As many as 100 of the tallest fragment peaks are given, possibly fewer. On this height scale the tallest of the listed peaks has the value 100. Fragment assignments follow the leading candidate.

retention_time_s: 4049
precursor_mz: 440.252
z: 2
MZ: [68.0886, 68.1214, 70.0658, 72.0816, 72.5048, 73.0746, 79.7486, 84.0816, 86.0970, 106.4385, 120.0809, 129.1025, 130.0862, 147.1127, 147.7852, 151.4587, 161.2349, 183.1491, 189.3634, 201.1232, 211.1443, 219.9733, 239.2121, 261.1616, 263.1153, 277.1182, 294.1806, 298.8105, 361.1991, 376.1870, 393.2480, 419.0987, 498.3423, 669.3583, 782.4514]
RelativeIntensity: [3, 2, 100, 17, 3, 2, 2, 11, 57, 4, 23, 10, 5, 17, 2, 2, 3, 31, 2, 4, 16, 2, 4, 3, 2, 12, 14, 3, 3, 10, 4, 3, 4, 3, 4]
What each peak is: 70.07 -> imm(P) | 72.08 -> imm(V) | 84.08 -> imm(K-NH3) | 86.10 -> imm(L/I) | 120.08 -> imm(F) | 129.10 -> y1-H2O | 130.09 -> y1-NH3 | 147.11 -> y1 | 183.15 -> a2 | 211.14 -> b2 | 261.16 -> int LF | 277.12 -> int FE | 294.18 -> y2 | 376.19 -> int FEV | 393.25 -> y3 | 669.36 -> y5 | 782.45 -> y6
Shortlist:
#1 PLFEVFK: 98%
Mods: none
Calculated monoisotopic mass: 878.4902 Da
Order taken from the database: F3-E4

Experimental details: The digesting enzyme was trypsin. The measurements were made on Q Exactive HF.